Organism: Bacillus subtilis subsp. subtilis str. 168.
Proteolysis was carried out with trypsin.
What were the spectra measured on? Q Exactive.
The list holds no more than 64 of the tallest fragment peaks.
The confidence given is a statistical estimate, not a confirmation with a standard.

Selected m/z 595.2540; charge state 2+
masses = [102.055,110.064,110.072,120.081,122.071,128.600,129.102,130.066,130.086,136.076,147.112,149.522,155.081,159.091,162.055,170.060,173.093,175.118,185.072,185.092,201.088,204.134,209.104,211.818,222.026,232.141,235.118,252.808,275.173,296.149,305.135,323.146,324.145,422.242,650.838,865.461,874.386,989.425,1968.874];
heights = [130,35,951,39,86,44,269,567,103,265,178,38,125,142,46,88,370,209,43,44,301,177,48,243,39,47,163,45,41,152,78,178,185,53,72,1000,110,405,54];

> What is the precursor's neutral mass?
1188.493 Da, obtained as 2 × (m/z − 1.00728).

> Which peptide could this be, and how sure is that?
- AEDSDSYFAGK (confidence 99%)

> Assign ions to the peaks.
102.055 (immonium E), 120.081 (immonium F), 129.102 (y1-H2O), 130.086 (y1-NH3), 136.076 (immonium Y), 147.112 (y1), 173.093 (a2), 201.088 (b2), 204.134 (y2), 275.173 (y3), 422.242 (y4), 874.386 (y8), 989.425 (y9)